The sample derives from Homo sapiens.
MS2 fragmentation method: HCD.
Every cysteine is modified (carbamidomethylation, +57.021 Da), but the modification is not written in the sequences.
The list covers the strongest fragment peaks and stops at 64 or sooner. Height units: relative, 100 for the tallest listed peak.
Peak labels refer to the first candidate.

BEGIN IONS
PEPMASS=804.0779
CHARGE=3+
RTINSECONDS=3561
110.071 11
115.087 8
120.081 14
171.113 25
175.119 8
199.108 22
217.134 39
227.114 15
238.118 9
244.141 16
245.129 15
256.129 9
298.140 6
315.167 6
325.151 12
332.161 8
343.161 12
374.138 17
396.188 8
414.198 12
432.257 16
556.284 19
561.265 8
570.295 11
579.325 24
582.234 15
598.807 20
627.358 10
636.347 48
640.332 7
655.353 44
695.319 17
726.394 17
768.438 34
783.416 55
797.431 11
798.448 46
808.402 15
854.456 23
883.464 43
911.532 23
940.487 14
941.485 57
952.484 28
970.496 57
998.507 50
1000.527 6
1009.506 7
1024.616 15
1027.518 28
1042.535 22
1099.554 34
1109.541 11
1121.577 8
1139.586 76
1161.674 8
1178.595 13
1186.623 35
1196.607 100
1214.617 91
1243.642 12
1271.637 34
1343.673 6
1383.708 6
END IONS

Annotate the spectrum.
{"y12": 1196.607, "b11": 1214.617, "y9": 941.485, "b9": 970.496, "y7": 783.416, "y10": 998.507, "y6": 636.347, "b6": 655.353, "b8": 883.464, "internal-PF-CO": 217.134, "a11": 1186.623, "y11": 1099.554, "b7": 768.438, "b9-H2O": 952.484, "internal-PT-CO": 171.113, "y5": 579.325, "y8": 854.456, "internal-PT": 199.108, "y12²⁺": 598.807, "b5": 556.284, "b2": 244.141, "y4": 432.257, "b2-NH3": 227.114, "internal-PF": 245.129, "immonium F": 120.081, "y12-H2O": 1178.595, "internal-PTGS": 343.161, "internal-PTGSA": 414.198, "a6": 627.358, "internal-PTG": 256.129, "internal-PTG-H2O": 238.118, "internal-SPF": 332.161, "internal-PTGSAF": 561.265, "internal-PSQVLD": 640.332, "y13": 1343.673, "internal-SQV": 315.167}

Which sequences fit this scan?
1) SRPSQVLDSPFPTGSAFGFSLRG - 0.99

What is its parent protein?
Integrin alpha-IIb (ITGA2B, P08514), residues 432 to 454.

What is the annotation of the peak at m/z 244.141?
The peak at m/z 244.141 is the ion b2, which here means the first 2 residues (SR), charge 1+.

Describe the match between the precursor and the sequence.
From the calculated m/z, 804.0765, an error of +1.7 ppm follows.

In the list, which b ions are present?
b2, b5, b6, b7, b8, b9 and b11.